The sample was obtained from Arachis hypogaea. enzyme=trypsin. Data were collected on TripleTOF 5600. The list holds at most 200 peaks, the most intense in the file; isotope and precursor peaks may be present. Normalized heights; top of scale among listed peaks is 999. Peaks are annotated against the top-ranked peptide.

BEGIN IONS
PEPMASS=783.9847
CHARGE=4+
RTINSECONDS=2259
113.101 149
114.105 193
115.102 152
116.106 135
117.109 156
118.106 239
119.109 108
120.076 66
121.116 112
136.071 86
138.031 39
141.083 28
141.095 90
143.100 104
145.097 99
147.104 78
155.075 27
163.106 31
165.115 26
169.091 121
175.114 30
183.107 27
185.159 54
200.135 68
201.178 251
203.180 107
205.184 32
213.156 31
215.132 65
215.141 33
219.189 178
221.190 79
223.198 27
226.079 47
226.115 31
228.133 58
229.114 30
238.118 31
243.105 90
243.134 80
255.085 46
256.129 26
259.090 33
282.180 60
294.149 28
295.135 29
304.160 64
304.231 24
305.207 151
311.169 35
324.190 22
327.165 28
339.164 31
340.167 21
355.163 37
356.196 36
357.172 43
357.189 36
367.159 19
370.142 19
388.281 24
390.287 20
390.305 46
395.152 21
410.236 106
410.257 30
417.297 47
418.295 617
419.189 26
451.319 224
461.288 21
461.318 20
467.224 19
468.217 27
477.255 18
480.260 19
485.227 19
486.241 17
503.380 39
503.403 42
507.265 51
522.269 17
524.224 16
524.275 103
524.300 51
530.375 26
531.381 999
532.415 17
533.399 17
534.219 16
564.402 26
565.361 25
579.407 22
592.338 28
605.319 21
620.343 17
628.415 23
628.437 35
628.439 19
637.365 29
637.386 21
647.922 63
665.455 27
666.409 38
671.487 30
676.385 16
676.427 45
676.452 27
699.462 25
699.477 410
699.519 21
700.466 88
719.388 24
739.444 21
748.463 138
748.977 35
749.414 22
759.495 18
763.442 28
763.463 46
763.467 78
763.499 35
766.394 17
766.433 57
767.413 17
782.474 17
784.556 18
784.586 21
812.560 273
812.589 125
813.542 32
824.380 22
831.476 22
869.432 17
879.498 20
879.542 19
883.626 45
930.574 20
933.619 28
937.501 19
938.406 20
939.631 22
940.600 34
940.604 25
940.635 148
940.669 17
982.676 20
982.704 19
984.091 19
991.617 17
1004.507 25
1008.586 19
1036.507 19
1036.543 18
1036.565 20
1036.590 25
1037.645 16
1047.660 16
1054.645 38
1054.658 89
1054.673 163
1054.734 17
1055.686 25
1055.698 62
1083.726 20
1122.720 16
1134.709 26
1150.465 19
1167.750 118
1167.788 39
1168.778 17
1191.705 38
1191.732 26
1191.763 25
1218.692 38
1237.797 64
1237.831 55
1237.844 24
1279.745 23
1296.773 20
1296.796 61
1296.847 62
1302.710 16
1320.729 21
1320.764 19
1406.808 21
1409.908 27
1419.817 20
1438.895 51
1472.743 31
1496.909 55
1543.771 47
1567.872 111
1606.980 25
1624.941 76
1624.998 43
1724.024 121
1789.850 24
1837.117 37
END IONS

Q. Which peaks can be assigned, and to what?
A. 113.101 reporter ion, 114.105 reporter ion, 115.102 reporter ion, 116.106 reporter ion, 117.109 reporter ion, 118.106 reporter ion, 119.109 reporter ion, 121.116 reporter ion, 215.141 internal IE-CO, 238.118 internal PGT-H2O, 243.134 internal IE, 256.129 internal PGT, 356.196 internal IQN, 390.305 a_1, 418.295 b_1, 451.319 y_1, 503.380 a_2, 531.381 b_2, 628.437 b_3, 647.922 y_7^2, 676.427 y_8^2, 699.477 b_4, 739.444 y_10-H2O^2, 748.463 y_10^2, 812.560 b_5, 883.626 y_2, 940.600 b_6, 982.704 y_3, 1037.645 b_7-NH3, 1054.658 b_7, 1083.726 y_4, 1167.750 b_8, 1237.797 y_6, 1279.745 b_9-NH3, 1296.796 b_9, 1438.895 y_9, 1624.941 y_11, 1724.024 y_12, 1837.117 y_13

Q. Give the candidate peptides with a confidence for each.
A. [+304.2054]-LIPAIQNIEIVEGSGGPGTVK[+304.2054]K[+304.2054] [confident]

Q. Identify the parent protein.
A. Bet v I/Major latex protein domain-containing protein (Ahy_B04g070188, A0A444ZFF7), residues 34 to 55.

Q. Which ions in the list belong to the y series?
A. y1, y2, y3, y4, y6, y7, y8, y9, y10, y11, y12 and y13.

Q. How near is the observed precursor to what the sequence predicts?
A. Theory gives m/z 783.9744; the error is then +13.1 ppm.